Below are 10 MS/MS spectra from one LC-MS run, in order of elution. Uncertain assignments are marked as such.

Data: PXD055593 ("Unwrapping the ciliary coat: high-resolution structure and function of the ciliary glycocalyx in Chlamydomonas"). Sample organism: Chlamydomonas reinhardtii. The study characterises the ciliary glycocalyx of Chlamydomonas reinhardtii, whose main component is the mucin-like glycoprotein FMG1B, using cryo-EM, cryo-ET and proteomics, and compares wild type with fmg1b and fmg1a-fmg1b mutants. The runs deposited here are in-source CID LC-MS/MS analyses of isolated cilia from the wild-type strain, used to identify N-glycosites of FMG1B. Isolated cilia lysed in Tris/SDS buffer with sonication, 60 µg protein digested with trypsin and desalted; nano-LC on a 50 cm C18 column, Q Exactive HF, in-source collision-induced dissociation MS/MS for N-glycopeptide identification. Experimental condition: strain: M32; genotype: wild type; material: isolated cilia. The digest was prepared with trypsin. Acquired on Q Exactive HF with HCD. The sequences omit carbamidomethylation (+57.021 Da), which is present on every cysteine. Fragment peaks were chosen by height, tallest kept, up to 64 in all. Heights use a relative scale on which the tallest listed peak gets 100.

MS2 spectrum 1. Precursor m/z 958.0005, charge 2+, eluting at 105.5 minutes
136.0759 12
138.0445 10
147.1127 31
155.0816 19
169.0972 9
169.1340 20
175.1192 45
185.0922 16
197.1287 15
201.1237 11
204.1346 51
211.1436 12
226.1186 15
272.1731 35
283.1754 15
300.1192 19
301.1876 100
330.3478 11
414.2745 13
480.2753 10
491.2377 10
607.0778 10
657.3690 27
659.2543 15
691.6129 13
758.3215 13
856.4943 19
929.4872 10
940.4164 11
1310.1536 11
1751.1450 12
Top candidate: VPSDTEEPKEFQILPGK with an M+1 precursor
P(correct): 0.90
Share of listed intensity explained: 47% | Taxon: Chlamydomonas reinhardtii | Observed mass: 1913.986 Da (M+1 peak)
Peak annotations: 147.11 (y(1)); 169.13 (a(2)); 197.13 (b(2)); 204.13 (y(2)); 283.18 (y(3)-18); 300.12 (int PSD); 301.19 (y(3)); 414.27 (y(4)); 659.25 (int PSDTEE); 758.32 (b(7))

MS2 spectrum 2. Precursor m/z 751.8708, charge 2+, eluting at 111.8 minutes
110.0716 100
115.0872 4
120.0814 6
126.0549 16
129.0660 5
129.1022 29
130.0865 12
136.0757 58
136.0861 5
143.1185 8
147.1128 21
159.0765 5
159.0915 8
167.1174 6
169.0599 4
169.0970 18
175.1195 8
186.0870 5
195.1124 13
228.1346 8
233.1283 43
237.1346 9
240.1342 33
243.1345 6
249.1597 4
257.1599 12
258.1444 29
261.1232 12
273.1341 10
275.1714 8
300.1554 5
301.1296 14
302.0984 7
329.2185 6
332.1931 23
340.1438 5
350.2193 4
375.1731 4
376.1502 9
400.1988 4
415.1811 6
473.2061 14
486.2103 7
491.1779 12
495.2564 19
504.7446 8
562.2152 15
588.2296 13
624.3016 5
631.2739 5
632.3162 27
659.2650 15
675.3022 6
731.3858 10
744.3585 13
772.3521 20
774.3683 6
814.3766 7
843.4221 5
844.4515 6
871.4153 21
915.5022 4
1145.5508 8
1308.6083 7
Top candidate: PPYDDAIVHYGQK
P(correct): 0.99
Share of listed intensity explained: 79% | Taxon: Chlamydomonas reinhardtii | Observed mass: 1501.727 Da
Peak annotations: 110.07 (imm. H); 129.10 (y(1)-18); 130.09 (y(1)-17); 136.08 (imm. Y); 147.11 (y(1)); 167.12 (a(2)); 186.09 (int GQ); 195.11 (b(2)); 233.13 (int PY-28); 237.13 (int VH); 257.16 (y(2)-18); 258.14 (y(2)-17); 261.12 (int PY); 273.13 (int HY-28); 275.17 (y(2)); 300.16 (int DAI); 301.13 (int HY); 302.10 (int DDA); 332.19 (y(3)); 350.22 (int IVH); 376.15 (int PYD); 400.20 (int VHY); 415.18 (int DDAI); 473.21 (b(4)); 486.21 (int HYGQ); 491.18 (int PYDD); 495.26 (y(4)); 504.74 (b(9)^2+); 562.22 (int PYDDA); 588.23 (b(5)); 631.27 (a(6)); 632.32 (y(5)); 659.27 (b(6)); 675.30 (int PYDDAI); 731.39 (y(6)); 744.36 (a(7)); 772.35 (b(7)); 843.42 (a(8)); 871.42 (b(8)); 915.50 (y(8)); 1145.55 (y(10)); 1308.61 (y(11))

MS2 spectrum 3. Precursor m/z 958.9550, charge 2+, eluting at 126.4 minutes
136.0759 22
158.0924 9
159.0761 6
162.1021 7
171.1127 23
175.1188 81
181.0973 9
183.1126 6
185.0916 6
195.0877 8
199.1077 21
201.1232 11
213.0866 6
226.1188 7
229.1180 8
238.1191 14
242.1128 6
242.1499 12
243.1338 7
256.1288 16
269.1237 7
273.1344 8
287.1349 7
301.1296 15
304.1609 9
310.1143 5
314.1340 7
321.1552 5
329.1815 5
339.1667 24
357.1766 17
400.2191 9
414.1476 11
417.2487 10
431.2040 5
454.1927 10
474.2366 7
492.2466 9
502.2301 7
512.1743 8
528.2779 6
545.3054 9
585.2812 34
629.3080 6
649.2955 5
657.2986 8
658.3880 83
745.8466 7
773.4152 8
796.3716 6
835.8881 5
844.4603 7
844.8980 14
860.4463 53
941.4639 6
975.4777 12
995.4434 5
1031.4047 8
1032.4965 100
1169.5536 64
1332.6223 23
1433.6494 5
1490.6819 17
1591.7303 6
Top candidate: IDPTGTYHGDSDLQLER
P(correct): 0.99
Share of listed intensity explained: 83% | Taxon: Chlamydomonas reinhardtii | Observed mass: 1915.895 Da
Peak annotations: 136.08 (imm. Y); 158.09 (y(1)-17); 159.08 (int TG); 171.11 (int PT-28); 175.12 (y(1)); 181.10 (int PT-18); 185.09 (int DP-28); 195.09 (int HG); 199.11 (int PT); 201.12 (a(2)); 213.09 (int DP); 229.12 (b(2)); 238.12 (int PTG-18); 242.15 (int LQ); 243.13 (int LE); 256.13 (int PTG); 273.13 (int YH-28); 287.13 (y(2)-17); 301.13 (int YH); 304.16 (y(2)); 310.11 (int HGD); 314.13 (int DPT); 357.18 (int DLQ); 400.22 (y(3)-17); 417.25 (y(3)); 528.28 (y(4)-17); 545.31 (y(4)); 585.28 (b(6)); 657.30 (int PTGTYH); 658.39 (y(5)); 745.85 (y(13)^2+); 773.42 (y(6)); 796.37 (y(14)^2+); 835.89 (y(15)-18^2+); 844.90 (y(15)^2+); 860.45 (y(7)); 975.48 (y(8)); 1032.50 (y(9)); 1169.55 (y(10)); 1332.62 (y(11)); 1490.68 (y(13)); 1591.73 (y(14))

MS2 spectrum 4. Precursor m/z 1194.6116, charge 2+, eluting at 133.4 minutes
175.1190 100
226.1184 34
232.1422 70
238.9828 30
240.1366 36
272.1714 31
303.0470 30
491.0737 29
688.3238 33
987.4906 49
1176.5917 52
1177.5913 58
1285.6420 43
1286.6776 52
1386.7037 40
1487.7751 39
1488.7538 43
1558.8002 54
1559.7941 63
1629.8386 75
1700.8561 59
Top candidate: LGFGSGPAAAATTGAGLGAVAGEAAEGR with an M+1 precursor
P(correct): 0.90
Share of listed intensity explained: 61% | Taxon: Chlamydomonas reinhardtii | Observed mass: 2387.209 Da (M+1 peak)
Peak annotations: 175.12 (y(1)); 226.12 (int GPA); 232.14 (y(2)); 240.14 (int PAA); 987.49 (y(11)); 1285.64 (y(15)); 1386.70 (y(16)); 1558.80 (y(18)); 1559.79 (y(18) iso1); 1629.84 (y(19)); 1700.86 (y(20))

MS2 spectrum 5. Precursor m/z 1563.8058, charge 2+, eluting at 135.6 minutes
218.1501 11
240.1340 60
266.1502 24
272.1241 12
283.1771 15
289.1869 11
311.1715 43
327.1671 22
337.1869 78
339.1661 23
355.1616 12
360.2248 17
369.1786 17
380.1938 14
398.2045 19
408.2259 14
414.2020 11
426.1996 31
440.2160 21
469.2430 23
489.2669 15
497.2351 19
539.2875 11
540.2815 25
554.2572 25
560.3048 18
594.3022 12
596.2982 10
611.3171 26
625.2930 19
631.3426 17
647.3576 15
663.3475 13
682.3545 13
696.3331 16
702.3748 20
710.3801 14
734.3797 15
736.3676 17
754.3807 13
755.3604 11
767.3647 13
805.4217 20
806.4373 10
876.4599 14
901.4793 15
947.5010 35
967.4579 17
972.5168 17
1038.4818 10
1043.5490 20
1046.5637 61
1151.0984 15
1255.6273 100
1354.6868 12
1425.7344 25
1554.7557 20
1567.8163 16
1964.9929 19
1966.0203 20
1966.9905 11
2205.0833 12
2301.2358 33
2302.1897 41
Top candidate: EVGASAPAAAPPAAPTQAAAAVPDAAAQAAAEAAAK with an M+1 precursor
P(correct): 0.80
Other contenders: EVGASAPAAAPPAAPTQ(deam)AAAAVPDAAAQAAAEAAAK (0.10)
Deamidation and a 13C precursor both add about 1 Da.
Taxon: Chlamydomonas reinhardtii | Observed mass: 3125.597 Da (M+1 peak)
Peak annotations (first sequence): 218.15 (y(2)); 240.13 (int APA); 266.15 (int APP); 272.12 (int AAE); 289.19 (y(3)); 311.17 (int APAA); 327.17 (int PTQ); 337.19 (int AAPP); 339.17 (b(4)-18); 355.16 (int PDAA); 360.22 (y(4)); 398.20 (int APTQ); 408.23 (int PAAAP); 426.20 (b(5)-18); 469.24 (int PTQAA); 489.27 (y(5)); 497.24 (b(6)-18); 540.28 (int PTQAAA); 554.26 (int PDAAAQ); 560.30 (y(6)); 631.34 (y(7)); 702.37 (y(8)); 736.37 (b(9)-18); 754.38 (b(9)); 901.48 (y(10)); 972.52 (y(11)); 1043.55 (y(12)); 1151.10 (y(26)^2+); 1255.63 (y(14)); 1354.69 (y(15)); 1425.73 (y(16)); 1567.82 (y(18)); 1964.99 (y(22))

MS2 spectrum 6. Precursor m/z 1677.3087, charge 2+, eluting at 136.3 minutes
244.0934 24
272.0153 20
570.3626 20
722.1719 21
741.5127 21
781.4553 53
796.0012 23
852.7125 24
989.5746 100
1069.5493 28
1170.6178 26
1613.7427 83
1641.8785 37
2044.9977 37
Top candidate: TLENEGAFTLSMGSSN(deam)APTSSVTGSSGPGGPVNLK with an M+1 precursor
P(correct): 0.25
Other contenders: TLENEGAFTLSMGSSNAPTSSVTGSSGPGGPVNLK with an M+2 precursor (0.20); TLEN(deam)EGAFTLSMGSSNAPTSSVTGSSGPGGPVNLK with an M+1 precursor (0.15)
Deamidation and a 13C precursor both add about 1 Da.
Observed mass: 3352.603 Da (M+1 peak)
Peak annotations (first sequence): 570.36 (y(5)); 781.46 (y(8)); 1069.55 (y(12)); 1170.62 (y(13))

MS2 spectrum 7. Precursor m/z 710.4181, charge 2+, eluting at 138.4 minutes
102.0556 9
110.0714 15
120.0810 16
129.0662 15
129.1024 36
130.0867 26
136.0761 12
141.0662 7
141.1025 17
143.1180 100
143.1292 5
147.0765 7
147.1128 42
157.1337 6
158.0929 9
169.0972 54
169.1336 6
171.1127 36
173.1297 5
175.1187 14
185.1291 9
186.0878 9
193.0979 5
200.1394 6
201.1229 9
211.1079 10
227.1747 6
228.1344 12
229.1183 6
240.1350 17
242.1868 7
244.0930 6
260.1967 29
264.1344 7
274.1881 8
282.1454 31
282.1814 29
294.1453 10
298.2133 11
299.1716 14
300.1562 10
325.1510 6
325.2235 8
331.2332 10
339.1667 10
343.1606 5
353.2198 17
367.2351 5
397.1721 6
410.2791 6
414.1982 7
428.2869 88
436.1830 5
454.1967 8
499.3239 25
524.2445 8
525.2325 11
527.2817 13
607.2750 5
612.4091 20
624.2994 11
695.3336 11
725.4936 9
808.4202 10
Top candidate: AVENIN(-nh3)AIIAPALK
P(correct): 0.75
Observed mass: 1418.822 Da
Peak annotations: 102.06 (imm. E); 129.10 (y(1)-18); 130.09 (y(1)-17); 141.10 (int AP-28); 143.12 (a(2)); 147.11 (y(1)); 157.13 (int AI-28); 169.10 (int AP); 171.11 (b(2)); 185.13 (int AI); 200.14 (int NI-28); 201.12 (int VE-28); 211.11 (int IN(-nh3)); 227.17 (int II); 228.13 (int NI); 229.12 (int VE); 240.14 (int APA); 242.19 (y(2)-18); 244.09 (int EN); 260.20 (y(2)); 282.15 (b(3)-18); 282.18 (int IAP); 298.21 (int AII); 300.16 (b(3)); 325.15 (int NIN(-nh3)); 331.23 (y(3)); 343.16 (int VEN); 353.22 (int IAPA); 397.17 (b(4)-17); 410.28 (y(4)-18); 414.20 (b(4)); 428.29 (y(4)); 454.20 (int ENIN(-nh3)); 499.32 (y(5)); 527.28 (b(5)); 607.28 (b(6)-17); 612.41 (y(6)); 624.30 (b(6)); 695.33 (b(7)); 725.49 (y(7)); 808.42 (b(8))

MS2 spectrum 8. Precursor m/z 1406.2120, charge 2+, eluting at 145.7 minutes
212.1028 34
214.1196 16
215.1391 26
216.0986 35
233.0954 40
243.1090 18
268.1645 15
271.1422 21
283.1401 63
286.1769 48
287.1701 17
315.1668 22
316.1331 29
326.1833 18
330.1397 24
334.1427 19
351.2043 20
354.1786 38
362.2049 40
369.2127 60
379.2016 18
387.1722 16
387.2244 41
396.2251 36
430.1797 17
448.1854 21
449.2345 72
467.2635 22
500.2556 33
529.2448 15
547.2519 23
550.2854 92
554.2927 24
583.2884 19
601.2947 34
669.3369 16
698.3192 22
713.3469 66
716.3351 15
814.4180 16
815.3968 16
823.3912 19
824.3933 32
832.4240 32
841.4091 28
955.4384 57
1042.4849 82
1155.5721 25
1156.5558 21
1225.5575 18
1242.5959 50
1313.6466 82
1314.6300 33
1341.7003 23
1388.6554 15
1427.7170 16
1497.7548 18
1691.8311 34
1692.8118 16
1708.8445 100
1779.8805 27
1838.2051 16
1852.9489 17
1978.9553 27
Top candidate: TALTMTNVGAAAPNAIASLSNQYTSGGTK with an M+1 precursor
P(correct): 0.99
Share of listed intensity explained: 83% | Observed mass: 2810.409 Da (M+1 peak)
Peak annotations: 212.10 (int PN); 214.12 (int NV); 215.14 (int LT); 216.10 (int TN); 233.10 (int TM); 243.11 (int NQ); 268.16 (b(3)-18); 271.14 (int NVG); 283.14 (int APN); 286.18 (b(3)); 287.17 (y(3)-18); 315.17 (int TNV); 316.13 (int TMT-18); 330.14 (int SNQ); 334.14 (int TMT); 354.18 (int AAPN); 362.20 (y(4)); 369.21 (b(4)-18); 387.22 (b(4)); 396.23 (int PNAI); 448.19 (int TMTN); 449.23 (y(5)); 467.26 (int PNAIA); 500.26 (b(5)-18); 550.29 (y(6)); 554.29 (int PNAIAS); 601.29 (b(6)-18); 713.35 (y(7)); 716.34 (b(7)-17); 814.42 (b(8)-18); 815.40 (b(8)-17); 823.39 (y(8)-18); 824.39 (y(8)-17); 832.42 (b(8)); 841.41 (y(8)); 955.44 (y(9)); 1042.48 (y(10)); 1155.57 (y(11)); 1225.56 (y(12)-17); 1242.60 (y(12)); 1313.65 (b(14)); 1497.75 (b(16)); 1691.83 (y(17)-17); 1708.84 (y(17)); 1779.88 (y(18)); 1978.96 (y(21))

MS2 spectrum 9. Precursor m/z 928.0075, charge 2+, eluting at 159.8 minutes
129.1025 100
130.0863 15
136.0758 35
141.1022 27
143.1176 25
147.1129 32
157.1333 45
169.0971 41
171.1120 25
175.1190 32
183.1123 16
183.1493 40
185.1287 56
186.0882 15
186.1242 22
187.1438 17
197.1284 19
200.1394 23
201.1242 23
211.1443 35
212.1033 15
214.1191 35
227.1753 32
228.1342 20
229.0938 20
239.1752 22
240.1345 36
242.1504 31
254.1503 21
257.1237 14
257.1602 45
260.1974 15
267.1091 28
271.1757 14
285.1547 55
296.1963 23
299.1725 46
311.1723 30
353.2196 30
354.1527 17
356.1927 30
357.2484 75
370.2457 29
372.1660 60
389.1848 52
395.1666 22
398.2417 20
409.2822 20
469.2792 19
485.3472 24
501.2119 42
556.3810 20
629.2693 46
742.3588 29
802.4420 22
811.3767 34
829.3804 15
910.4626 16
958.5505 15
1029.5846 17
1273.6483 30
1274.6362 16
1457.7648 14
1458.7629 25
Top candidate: LAGGVALDEAGVMDAKPLK
P(correct): 0.99
Share of listed intensity explained: 41% | Taxon: Chlamydomonas reinhardtii | Observed mass: 1854.000 Da
Peak annotations: 129.10 (y(1)-18); 130.09 (y(1)-17); 147.11 (y(1)); 157.13 (a(2)); 185.13 (b(2)); 186.09 (int AGG); 214.12 (int GGV); 228.13 (int GVA); 242.15 (b(3)); 260.20 (y(2)); 271.18 (a(4)); 285.15 (int AGGV); 299.17 (b(4)); 357.25 (y(3)); 370.25 (a(5)); 398.24 (b(5)); 469.28 (b(6)); 485.35 (y(4)); 556.38 (y(5)); 802.44 (y(7)); 958.55 (y(9)); 1029.58 (y(10)); 1273.65 (y(12)); 1457.76 (y(14))

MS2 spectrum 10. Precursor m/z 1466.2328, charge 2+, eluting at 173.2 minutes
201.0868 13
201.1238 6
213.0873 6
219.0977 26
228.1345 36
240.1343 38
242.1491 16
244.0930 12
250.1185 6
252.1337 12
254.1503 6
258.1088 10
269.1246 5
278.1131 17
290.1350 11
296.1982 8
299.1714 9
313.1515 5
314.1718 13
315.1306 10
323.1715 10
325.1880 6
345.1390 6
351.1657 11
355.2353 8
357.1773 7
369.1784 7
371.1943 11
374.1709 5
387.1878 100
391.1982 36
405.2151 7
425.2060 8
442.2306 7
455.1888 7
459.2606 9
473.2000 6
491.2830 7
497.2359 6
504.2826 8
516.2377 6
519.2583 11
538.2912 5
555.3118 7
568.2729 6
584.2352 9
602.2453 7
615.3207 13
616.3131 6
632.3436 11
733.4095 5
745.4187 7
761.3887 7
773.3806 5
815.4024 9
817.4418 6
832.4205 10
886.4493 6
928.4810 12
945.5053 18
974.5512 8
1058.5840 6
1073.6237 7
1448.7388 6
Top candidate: INYLQLEALVQAVTAADQTGEGGAEPAAE with an M+2 precursor
P(correct): 0.80
Other contenders: INYLQLEALVQ(deam)AVTAADQTGEGGAEPAAE with an M+1 precursor (0.05)
Deamidation and a 13C precursor both add about 1 Da.
Taxon: Chlamydomonas reinhardtii | Observed mass: 2930.451 Da (M+2 peak)
Peak annotations (first sequence): 201.09 (y(2)-18); 201.12 (int VT); 219.10 (y(2)); 228.13 (b(2)); 240.13 (int PAA); 242.15 (int LQ); 244.09 (int DQ); 250.12 (int NY-28); 258.11 (int AAD); 278.11 (int NY); 290.14 (y(3)); 299.17 (int VQA); 314.17 (int LEA); 315.13 (int ADQ); 345.14 (int DQT); 355.24 (int LQL); 369.18 (y(4)-18); 371.19 (int QLE); 374.17 (b(3)-17); 387.19 (y(4)); 391.20 (b(3)); 405.22 (int YLQ); 442.23 (int QLEA); 504.28 (b(4)); 519.26 (int NYLQ); 615.32 (b(5)-17); 632.34 (b(5)); 745.42 (b(6)); 928.48 (b(8)-17); 945.51 (b(8)); 1058.58 (b(9))